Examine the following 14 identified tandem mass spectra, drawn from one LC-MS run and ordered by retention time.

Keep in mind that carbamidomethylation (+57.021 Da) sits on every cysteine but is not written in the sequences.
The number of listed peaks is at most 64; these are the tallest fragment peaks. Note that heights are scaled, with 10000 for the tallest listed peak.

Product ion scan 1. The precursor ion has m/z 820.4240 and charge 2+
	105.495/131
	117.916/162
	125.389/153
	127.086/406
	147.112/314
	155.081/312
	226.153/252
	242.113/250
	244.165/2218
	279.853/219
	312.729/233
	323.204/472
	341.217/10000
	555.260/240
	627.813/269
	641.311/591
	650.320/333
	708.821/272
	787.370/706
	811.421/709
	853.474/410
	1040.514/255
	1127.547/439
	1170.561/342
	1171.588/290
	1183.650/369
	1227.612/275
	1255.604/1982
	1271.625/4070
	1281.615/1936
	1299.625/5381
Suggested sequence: GPSGSASSRPGVSATPPK
ID confidence: 99%
Labelled peaks: [(127.09, "a2"), (147.11, "y1"), (155.08, "b2"), (226.15, "y2-H2O"), (242.11, "b3"), (244.17, "y2"), (341.22, "y3"), (555.26, "b13-H2O^2"), (641.31, "b15-H2O^2"), (650.32, "b15^2"), (787.37, "b9"), (811.42, "precursor-H2O^2"), (853.47, "y9"), (1040.51, "b12"), (1127.55, "b13"), (1183.65, "y12"), (1271.63, "a15"), (1281.62, "b15-H2O"), (1299.63, "b15")]

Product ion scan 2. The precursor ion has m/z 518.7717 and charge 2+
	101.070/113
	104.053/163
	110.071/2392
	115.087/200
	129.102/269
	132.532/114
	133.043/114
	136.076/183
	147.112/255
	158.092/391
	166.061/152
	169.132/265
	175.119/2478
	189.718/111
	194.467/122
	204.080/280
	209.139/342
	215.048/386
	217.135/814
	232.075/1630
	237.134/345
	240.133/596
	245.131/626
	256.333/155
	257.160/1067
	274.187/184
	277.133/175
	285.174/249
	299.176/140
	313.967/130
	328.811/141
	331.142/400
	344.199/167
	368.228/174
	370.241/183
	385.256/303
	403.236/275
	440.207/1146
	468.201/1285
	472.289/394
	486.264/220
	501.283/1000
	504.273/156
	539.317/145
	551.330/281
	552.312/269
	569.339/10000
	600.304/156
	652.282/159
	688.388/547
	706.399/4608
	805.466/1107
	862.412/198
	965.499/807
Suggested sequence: ACVHPSPLR
ID confidence: 99%
Labelled peaks: [(110.07, "immonium H"), (133.04, "immonium C(cam)"), (158.09, "y1-NH3"), (175.12, "y1"), (204.08, "a2"), (209.14, "int(VH-CO)"), (232.08, "b2"), (237.13, "int(VH)"), (285.17, "y5^2"), (331.14, "b3"), (368.23, "y3-NH3"), (385.26, "y3"), (403.24, "y7^2"), (440.21, "a4"), (468.20, "b4"), (472.29, "y4"), (551.33, "y5-H2O"), (552.31, "y5-NH3"), (569.34, "y5"), (652.28, "b6"), (688.39, "y6-H2O"), (706.40, "y6"), (805.47, "y7"), (965.50, "y8")]

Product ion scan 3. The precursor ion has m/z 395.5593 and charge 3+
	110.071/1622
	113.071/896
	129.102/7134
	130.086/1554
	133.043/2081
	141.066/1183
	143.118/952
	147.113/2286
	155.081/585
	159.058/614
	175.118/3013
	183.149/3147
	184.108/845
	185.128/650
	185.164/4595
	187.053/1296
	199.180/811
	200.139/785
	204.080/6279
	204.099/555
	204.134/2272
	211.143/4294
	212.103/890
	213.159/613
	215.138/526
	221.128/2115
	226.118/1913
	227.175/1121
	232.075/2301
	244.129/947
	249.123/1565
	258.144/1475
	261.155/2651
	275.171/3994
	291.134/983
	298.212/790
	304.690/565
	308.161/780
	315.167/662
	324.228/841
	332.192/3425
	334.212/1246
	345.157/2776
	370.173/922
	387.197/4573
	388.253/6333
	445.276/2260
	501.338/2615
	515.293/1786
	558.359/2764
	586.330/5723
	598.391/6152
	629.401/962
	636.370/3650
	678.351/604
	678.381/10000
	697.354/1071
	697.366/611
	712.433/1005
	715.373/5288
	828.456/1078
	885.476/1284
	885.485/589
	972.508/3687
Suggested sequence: LVSGLEAKPDR
ID confidence: 99%
Labelled peaks: [(175.12, "y1"), (185.16, "a2"), (213.16, "b2"), (226.12, "int(VSG-H2O)"), (244.13, "int(VSG)"), (258.14, "int(SGL)"), (370.17, "y3-NH3"), (387.20, "y3"), (515.29, "y4"), (586.33, "y5"), (697.37, "y6-H2O"), (715.37, "y6"), (828.46, "y7"), (885.48, "y8"), (972.51, "y9")]

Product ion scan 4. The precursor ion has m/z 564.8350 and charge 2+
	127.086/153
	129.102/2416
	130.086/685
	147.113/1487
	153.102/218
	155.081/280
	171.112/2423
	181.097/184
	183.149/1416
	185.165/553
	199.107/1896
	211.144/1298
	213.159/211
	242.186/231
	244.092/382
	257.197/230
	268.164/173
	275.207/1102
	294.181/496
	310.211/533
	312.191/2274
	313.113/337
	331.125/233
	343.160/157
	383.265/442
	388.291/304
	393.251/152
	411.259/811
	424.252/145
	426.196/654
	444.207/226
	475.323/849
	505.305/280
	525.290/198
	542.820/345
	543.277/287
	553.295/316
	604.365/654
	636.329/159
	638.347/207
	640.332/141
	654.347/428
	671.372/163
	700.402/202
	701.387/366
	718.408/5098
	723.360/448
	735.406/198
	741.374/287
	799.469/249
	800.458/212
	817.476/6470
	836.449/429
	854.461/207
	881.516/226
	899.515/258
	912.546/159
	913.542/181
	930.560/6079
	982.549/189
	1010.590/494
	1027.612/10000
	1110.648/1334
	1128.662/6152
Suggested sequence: TPLVNESLKK
ID confidence: 99%
Labelled peaks: [(129.10, "y1-H2O"), (130.09, "y1-NH3"), (147.11, "y1"), (171.11, "a2"), (181.10, "b2-H2O"), (183.15, "int(PL-CO)"), (185.17, "int(LV-CO)"), (199.11, "b2"), (211.14, "int(PL)"), (213.16, "int(LV)"), (242.19, "int(LK)"), (244.09, "int(NE)"), (257.20, "y2-H2O"), (275.21, "y2"), (294.18, "b3-H2O"), (310.21, "int(PLV)"), (312.19, "b3"), (313.11, "int(NES-H2O)"), (331.13, "int(NES)"), (343.16, "int(VNE)"), (383.27, "a4"), (388.29, "y3"), (393.25, "b4-H2O"), (411.26, "b4"), (424.25, "int(PLVN)"), (444.21, "int(NESL)"), (475.32, "y4"), (505.31, "y9-H2O^2"), (553.30, "int(PLVNE)"), (604.37, "y5"), (636.33, "b6-H2O"), (640.33, "int(PLVNES)"), (654.35, "b6"), (700.40, "y6-H2O"), (701.39, "y6-NH3"), (718.41, "y6"), (723.36, "b7-H2O"), (741.37, "b7"), (799.47, "y7-H2O"), (817.48, "y7"), (836.45, "b8-H2O"), (854.46, "b8"), (912.55, "y8-H2O"), (913.54, "y8-NH3"), (930.56, "y8"), (982.55, "b9"), (1010.59, "y9-NH3"), (1027.61, "y9"), (1128.66, "precursor")]

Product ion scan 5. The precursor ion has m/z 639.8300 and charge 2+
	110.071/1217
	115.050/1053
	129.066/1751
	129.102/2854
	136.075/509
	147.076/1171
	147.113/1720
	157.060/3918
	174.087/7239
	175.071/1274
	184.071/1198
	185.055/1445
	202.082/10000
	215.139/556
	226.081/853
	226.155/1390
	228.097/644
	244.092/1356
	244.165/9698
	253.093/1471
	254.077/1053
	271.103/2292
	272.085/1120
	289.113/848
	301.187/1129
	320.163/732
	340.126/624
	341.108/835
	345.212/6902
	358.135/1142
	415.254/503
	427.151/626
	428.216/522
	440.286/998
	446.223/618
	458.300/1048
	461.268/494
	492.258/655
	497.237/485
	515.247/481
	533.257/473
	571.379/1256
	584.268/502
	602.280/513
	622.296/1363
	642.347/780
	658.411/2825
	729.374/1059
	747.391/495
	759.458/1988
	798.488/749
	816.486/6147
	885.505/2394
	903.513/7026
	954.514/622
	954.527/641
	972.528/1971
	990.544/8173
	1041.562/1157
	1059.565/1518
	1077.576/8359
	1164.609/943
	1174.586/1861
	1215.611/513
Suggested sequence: NSSSSGTSLLTPK
ID confidence: 99%
Labelled peaks: [(129.10, "y1-H2O"), (147.08, "int(SS-CO)"), (147.11, "y1"), (157.06, "int(SS-H2O)"), (174.09, "a2"), (175.07, "int(SS)"), (184.07, "b2-H2O"), (185.06, "b2-NH3"), (202.08, "b2"), (215.14, "int(LT)"), (226.16, "y2-H2O"), (244.17, "y2"), (271.10, "b3-H2O"), (272.09, "b3-NH3"), (289.11, "b3"), (345.21, "y3"), (358.14, "b4-H2O"), (415.25, "int(TSLL)"), (440.29, "y4-H2O"), (458.30, "y4"), (571.38, "y5"), (658.41, "y6"), (759.46, "y7"), (816.49, "y8"), (885.51, "y9-H2O"), (903.51, "y9"), (972.53, "y10-H2O"), (990.54, "y10"), (1059.57, "y11-H2O"), (1077.58, "y11"), (1164.61, "y12")]

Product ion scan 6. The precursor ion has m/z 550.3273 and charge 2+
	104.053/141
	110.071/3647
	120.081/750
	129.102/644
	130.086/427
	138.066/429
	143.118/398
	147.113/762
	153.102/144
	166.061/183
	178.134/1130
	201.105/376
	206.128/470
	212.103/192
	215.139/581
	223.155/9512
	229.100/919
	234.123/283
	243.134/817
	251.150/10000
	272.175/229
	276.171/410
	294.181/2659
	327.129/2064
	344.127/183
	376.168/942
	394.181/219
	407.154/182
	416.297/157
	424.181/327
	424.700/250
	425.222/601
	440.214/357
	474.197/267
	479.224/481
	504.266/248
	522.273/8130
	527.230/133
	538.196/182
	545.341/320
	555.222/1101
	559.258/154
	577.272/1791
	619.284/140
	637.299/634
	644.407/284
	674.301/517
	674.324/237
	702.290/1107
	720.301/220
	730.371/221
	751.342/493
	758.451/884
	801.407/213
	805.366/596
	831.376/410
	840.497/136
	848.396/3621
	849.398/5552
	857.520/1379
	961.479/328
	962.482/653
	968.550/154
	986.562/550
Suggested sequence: IEVNVELRK
ID confidence: 90%
Labelled peaks: [(129.10, "y1-H2O"), (130.09, "y1-NH3"), (147.11, "y1"), (215.14, "a2"), (243.13, "b2"), (416.30, "y3"), (545.34, "y4"), (644.41, "y5"), (758.45, "y6"), (840.50, "y7-NH3"), (857.52, "y7"), (968.55, "y8-H2O"), (986.56, "y8")]

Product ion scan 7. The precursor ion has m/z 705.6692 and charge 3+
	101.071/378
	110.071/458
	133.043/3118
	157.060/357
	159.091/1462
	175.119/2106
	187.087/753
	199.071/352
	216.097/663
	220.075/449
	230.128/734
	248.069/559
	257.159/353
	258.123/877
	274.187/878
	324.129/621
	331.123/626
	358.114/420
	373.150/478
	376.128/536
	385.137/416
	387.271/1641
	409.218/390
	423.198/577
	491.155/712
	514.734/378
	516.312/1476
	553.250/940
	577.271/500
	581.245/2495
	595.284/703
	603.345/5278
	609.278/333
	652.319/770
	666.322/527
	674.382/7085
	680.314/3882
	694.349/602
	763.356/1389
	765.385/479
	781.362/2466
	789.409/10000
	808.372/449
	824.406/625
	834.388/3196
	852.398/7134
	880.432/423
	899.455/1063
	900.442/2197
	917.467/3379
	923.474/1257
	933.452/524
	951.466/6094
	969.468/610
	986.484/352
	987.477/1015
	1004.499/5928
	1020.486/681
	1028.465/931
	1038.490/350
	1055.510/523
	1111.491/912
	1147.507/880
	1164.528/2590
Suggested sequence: AWDAHVTAVCSQDASELVR
ID confidence: 99%
Labelled peaks: [(101.07, "immonium Q"), (110.07, "immonium H"), (133.04, "immonium C(cam)"), (159.09, "immonium W"), (175.12, "y1"), (216.10, "int(SQ)"), (220.08, "int(CS-CO)"), (230.13, "a2"), (248.07, "int(CS)"), (257.16, "y2-NH3"), (258.12, "b2"), (274.19, "y2"), (324.13, "int(DAH)"), (331.12, "int(SQD)"), (373.15, "b3"), (376.13, "int(CSQ)"), (387.27, "y3"), (409.22, "int(AHVT)"), (423.20, "int(DAHV)"), (491.16, "int(CSQD)"), (516.31, "y4"), (553.25, "a5"), (581.25, "b5"), (603.35, "y5"), (652.32, "a6"), (674.38, "y6"), (680.31, "b6"), (763.36, "b7-H2O"), (781.36, "b7"), (789.41, "y7"), (824.41, "a8"), (834.39, "b8-H2O"), (852.40, "b8"), (899.46, "y8-H2O"), (900.44, "y8-NH3"), (917.47, "y8"), (923.47, "a9"), (933.45, "b9-H2O"), (951.47, "b9"), (986.48, "y9-H2O"), (987.48, "y9-NH3"), (1004.50, "y9"), (1111.49, "b10"), (1147.51, "y10-NH3"), (1164.53, "y10")]

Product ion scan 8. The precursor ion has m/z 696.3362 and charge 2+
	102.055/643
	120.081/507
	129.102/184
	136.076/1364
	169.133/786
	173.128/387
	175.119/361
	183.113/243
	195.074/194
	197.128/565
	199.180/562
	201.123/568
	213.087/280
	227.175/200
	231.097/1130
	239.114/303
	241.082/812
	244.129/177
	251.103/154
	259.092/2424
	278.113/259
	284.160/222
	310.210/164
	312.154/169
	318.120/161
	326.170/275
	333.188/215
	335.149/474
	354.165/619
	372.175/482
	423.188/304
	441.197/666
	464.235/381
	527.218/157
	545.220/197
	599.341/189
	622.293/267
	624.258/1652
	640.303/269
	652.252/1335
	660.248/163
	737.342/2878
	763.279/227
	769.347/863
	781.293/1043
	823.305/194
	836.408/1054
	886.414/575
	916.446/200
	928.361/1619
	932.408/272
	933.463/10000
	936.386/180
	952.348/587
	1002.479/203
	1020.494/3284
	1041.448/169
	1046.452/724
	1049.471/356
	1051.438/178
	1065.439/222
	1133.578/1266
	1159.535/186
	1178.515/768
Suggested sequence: EELSPVLCMASR
ID confidence: 99%
Labelled peaks: [(102.06, "a1"), (169.13, "int(PV-CO)"), (173.13, "int(LS-CO)"), (175.12, "y1"), (183.11, "int(LS-H2O)"), (197.13, "int(PV)"), (201.12, "int(LS)"), (231.10, "a2"), (241.08, "b2-H2O"), (259.09, "b2"), (284.16, "int(SPV)"), (310.21, "int(PVL)"), (333.19, "y3"), (354.17, "b3-H2O"), (372.18, "b3"), (441.20, "b4-H2O"), (624.26, "y5"), (737.34, "y6"), (836.41, "y7"), (933.46, "y8"), (1002.48, "y9-H2O"), (1020.49, "y9"), (1133.58, "y10")]

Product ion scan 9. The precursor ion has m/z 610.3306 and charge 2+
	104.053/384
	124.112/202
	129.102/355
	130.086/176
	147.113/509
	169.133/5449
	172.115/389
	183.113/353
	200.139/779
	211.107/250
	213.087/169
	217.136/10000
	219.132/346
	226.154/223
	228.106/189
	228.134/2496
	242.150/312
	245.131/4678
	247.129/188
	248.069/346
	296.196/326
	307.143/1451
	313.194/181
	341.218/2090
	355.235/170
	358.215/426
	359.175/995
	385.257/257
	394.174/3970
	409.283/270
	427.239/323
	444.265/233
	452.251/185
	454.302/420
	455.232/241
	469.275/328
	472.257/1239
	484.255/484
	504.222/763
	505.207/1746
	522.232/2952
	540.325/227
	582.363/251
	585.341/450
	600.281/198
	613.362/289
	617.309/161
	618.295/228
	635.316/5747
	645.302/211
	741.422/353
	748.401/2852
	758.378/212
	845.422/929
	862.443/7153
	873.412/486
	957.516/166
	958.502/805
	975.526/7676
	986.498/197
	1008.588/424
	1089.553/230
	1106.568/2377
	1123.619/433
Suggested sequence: IMINILQSCK
ID confidence: 99%
Labelled peaks: [(104.05, "immonium M"), (129.10, "y1-H2O"), (130.09, "y1-NH3"), (147.11, "y1"), (200.14, "int(IN-CO)"), (217.14, "a2"), (228.13, "int(IN)"), (242.15, "int(LQ)"), (245.13, "b2"), (248.07, "int(SC)"), (307.14, "y2"), (341.22, "int(INI)"), (355.24, "int(ILQ)"), (358.22, "b3"), (359.18, "int(MIN)"), (394.17, "y3"), (444.27, "a4"), (454.30, "int(INIL)"), (455.23, "b4-NH3"), (469.28, "int(NILQ)"), (472.26, "b4"), (504.22, "y4-H2O"), (505.21, "y4-NH3"), (522.23, "y4"), (585.34, "b5"), (617.31, "y5-H2O"), (618.30, "y5-NH3"), (635.32, "y5"), (748.40, "y6"), (845.42, "y7-NH3"), (862.44, "y7"), (957.52, "y8-H2O"), (958.50, "y8-NH3"), (975.53, "y8"), (1106.57, "y9")]

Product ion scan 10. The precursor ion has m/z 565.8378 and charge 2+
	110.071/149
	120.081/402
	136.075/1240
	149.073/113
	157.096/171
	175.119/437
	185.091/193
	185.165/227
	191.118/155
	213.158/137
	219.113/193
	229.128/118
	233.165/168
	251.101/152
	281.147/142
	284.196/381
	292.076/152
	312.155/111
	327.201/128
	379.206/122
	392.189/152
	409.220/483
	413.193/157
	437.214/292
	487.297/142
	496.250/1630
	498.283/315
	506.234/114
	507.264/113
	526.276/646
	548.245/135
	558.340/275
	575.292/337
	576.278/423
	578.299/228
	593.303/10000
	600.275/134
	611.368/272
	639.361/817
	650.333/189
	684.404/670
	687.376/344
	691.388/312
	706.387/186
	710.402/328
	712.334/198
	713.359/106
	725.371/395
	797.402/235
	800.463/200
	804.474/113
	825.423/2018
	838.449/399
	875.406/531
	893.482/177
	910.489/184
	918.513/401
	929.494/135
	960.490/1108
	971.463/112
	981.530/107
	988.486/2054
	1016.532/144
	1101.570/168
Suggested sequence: LVNLGFQALR
ID confidence: 90%
Labelled peaks: [(120.08, "immonium F"), (175.12, "y1"), (185.17, "a2"), (213.16, "b2"), (327.20, "b3"), (487.30, "y4"), (691.39, "y6"), (804.47, "y7"), (918.51, "y8")]

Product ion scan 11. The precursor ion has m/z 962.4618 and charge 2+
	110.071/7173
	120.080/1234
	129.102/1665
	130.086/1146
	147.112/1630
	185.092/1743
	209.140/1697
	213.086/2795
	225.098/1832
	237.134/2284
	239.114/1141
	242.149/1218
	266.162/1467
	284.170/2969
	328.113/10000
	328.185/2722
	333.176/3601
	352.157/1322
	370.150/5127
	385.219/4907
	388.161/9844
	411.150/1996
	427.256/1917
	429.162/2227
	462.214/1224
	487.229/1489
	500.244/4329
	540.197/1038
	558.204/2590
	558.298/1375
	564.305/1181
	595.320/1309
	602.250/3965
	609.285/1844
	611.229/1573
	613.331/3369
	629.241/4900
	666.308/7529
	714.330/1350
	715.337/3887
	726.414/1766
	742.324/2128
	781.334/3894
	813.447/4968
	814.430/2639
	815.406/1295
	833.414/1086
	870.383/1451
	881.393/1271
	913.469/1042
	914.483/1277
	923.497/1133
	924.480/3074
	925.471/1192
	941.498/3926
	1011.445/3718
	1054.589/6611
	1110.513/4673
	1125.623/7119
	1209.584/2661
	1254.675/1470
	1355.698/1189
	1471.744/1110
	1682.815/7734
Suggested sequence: YSHVDLVVMVDGFEGEK
ID confidence: 99%
Labelled peaks: [(110.07, "immonium H"), (120.08, "immonium F"), (129.10, "y1-H2O"), (130.09, "y1-NH3"), (147.11, "y1"), (328.19, "int(VDL)"), (333.18, "y3"), (370.15, "b3-H2O"), (388.16, "b3"), (427.26, "int(VDLV)"), (462.21, "y4"), (487.23, "b4"), (602.25, "b5"), (609.29, "y5"), (666.31, "y6"), (715.34, "b6"), (781.33, "y7"), (913.47, "b8"), (1011.45, "y9"), (1110.51, "y10"), (1209.58, "y11")]

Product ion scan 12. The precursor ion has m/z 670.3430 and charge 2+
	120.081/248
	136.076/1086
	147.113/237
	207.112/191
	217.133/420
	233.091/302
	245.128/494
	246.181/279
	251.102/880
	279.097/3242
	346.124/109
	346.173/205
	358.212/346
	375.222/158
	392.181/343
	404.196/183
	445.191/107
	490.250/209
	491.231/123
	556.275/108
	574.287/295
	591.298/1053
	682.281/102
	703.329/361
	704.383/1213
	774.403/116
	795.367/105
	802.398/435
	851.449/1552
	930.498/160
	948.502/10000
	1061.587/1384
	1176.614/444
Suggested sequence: YDLPFITDEVK
ID confidence: 99%
Labelled peaks: [(120.08, "immonium F"), (136.08, "immonium Y"), (147.11, "y1"), (217.13, "int(PF-CO)"), (245.13, "int(PF)"), (246.18, "y2"), (251.10, "a2"), (279.10, "b2"), (346.12, "int(TDE)"), (358.21, "int(LPF)"), (375.22, "y3"), (392.18, "b3"), (445.19, "int(TDEV)"), (490.25, "y4"), (574.29, "int(PFITD)"), (591.30, "y5"), (703.33, "int(PFITDE)"), (704.38, "y6"), (851.45, "y7"), (930.50, "y8-H2O"), (948.50, "y8"), (1061.59, "y9"), (1176.61, "y10")]

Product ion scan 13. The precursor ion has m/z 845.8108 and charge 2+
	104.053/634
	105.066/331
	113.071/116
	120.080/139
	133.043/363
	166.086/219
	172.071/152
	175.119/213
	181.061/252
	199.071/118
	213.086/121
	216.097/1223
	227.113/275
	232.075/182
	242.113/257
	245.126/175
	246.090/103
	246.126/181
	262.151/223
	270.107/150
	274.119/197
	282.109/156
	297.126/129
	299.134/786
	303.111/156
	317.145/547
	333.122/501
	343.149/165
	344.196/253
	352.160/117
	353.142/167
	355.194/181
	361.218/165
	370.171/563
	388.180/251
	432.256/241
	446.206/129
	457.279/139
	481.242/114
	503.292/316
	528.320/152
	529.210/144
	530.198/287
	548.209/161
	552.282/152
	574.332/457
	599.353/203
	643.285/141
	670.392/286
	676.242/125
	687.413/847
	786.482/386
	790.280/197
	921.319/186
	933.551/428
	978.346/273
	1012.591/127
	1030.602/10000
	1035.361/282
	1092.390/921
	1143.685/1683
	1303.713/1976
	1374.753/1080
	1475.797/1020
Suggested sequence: DPGMGAM[Oxidation]GGMGGGMGGGMF
ID confidence: 85%
Labelled peaks: [(104.05, "immonium M"), (120.08, "immonium F"), (166.09, "y1"), (213.09, "b2"), (242.11, "a3"), (270.11, "b3"), (297.13, "y2"), (529.21, "b6"), (676.24, "b7"), (790.28, "b9"), (921.32, "b10"), (978.35, "b11"), (1035.36, "b12"), (1092.39, "b13")]

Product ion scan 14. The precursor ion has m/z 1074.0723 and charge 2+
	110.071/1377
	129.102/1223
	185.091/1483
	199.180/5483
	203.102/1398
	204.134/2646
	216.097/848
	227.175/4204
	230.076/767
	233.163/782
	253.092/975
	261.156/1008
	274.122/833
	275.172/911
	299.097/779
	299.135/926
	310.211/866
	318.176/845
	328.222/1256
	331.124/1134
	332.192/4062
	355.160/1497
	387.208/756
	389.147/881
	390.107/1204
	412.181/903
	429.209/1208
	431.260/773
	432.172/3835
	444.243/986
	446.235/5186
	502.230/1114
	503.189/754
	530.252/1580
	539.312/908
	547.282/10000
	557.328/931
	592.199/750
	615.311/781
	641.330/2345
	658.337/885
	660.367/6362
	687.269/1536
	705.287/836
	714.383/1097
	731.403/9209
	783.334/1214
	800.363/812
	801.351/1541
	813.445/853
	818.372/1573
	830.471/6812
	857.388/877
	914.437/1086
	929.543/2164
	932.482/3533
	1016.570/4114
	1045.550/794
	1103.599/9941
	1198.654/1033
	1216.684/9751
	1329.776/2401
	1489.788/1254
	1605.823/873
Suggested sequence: LITTNDCILSSVVALTNGAGK
ID confidence: 99%
Labelled peaks: [(129.10, "y1-H2O"), (185.09, "int(TT-H2O)"), (199.18, "a2"), (203.10, "int(TT)"), (204.13, "y2"), (216.10, "int(TN)"), (227.18, "b2"), (230.08, "int(ND)"), (274.12, "int(CI)"), (275.17, "y3"), (310.21, "b3-H2O"), (328.22, "b3"), (331.12, "int(TND)"), (332.19, "y4"), (389.15, "int(DCI)"), (390.11, "int(NDC)"), (429.21, "y5-NH3"), (432.17, "int(TTND)"), (446.24, "y5"), (502.23, "int(DCIL)"), (503.19, "int(NDCI)"), (530.25, "y6-NH3"), (547.28, "y6"), (658.34, "b6"), (660.37, "y7"), (714.38, "y8-NH3"), (731.40, "y8"), (800.36, "b7-H2O"), (801.35, "b7-NH3"), (813.45, "y9-NH3"), (818.37, "b7"), (830.47, "y9"), (914.44, "b8-NH3"), (929.54, "y10"), (1016.57, "y11"), (1103.60, "y12"), (1216.68, "y13"), (1329.78, "y14"), (1489.79, "y15")]

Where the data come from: Proteins were subjected to digestion with trypsin. Instrument: Orbitrap Fusion Lumos.